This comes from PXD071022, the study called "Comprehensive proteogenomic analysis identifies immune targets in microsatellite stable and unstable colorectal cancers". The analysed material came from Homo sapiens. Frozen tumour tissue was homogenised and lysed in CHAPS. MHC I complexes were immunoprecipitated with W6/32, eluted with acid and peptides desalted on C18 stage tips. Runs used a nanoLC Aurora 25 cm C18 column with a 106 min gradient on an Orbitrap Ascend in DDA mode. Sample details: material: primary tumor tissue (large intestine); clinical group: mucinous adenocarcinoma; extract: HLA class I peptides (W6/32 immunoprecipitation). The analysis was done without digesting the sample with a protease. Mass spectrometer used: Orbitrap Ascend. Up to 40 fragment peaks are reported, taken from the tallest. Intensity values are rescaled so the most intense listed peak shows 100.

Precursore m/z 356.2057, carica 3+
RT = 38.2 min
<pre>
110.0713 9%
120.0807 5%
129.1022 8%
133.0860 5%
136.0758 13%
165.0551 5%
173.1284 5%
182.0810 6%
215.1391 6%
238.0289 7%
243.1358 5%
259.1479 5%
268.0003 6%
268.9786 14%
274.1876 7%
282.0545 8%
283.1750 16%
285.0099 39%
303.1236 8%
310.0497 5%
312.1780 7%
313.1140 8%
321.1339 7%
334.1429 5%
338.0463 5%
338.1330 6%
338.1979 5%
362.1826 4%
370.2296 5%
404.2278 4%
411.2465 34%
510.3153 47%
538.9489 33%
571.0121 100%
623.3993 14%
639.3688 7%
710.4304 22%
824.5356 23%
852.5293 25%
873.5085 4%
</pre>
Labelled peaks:
* 110.07 = imm H
* 215.14 = a2
* 243.14 = b2
* 274.19 = y2
* 404.23 = y7-NH3++
* 411.25 = y3
* 510.32 = y4
* 623.40 = y5
* 710.43 = y6
Proposed sequence: IENSIVHRV
Probability correct: 0.99
Modifications: none
Theoretical neutral mass: 1065.5931 Da
Error: +2.0 ppm
Share of listed intensity explained: 27%
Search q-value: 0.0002
Precursor neutral mass: 1065.595 Da
Stretches of unproven order: I1-E2, R8-V9